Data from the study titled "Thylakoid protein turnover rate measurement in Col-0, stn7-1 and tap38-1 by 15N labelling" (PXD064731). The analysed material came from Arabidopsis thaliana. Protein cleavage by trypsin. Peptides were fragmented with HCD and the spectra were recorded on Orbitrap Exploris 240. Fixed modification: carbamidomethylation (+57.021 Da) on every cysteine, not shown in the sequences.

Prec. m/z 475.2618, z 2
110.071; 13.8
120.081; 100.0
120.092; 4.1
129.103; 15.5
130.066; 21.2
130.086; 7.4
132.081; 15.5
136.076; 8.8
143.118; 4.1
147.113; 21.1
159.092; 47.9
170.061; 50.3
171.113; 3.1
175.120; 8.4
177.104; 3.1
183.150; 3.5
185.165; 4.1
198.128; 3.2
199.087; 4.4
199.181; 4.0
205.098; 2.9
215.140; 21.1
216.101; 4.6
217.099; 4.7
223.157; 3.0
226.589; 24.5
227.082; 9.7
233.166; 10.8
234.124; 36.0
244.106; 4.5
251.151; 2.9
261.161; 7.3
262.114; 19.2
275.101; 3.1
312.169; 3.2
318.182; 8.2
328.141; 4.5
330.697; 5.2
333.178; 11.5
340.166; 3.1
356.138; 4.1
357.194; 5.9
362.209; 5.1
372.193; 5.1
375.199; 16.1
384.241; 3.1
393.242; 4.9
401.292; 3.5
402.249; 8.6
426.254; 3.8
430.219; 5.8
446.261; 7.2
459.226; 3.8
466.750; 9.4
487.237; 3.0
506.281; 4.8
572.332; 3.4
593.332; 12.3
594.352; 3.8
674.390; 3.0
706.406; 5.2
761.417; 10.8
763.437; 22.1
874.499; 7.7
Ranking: {"WGLFIADK": "secure"}
Modifications: none
Molecular formula: C47H68N10O11
Calculated monoisotopic mass: 948.5069 Da
Matched intensity: 40%
Backbone bonds with an ion: 6 of 7
Measured neutral mass: 948.509 Da
Peak identities: 120.08 imm F | 129.10 y1-H2O | 130.09 y1-NH3 | 147.11 y1 | 159.09 imm W | 244.11 b2 | 318.18 internal GLF | 333.18 y3 | 357.19 b3 | 446.26 y4 | 466.75 prec-NH3++ | 593.33 y5 | 706.41 y6 | 763.44 y7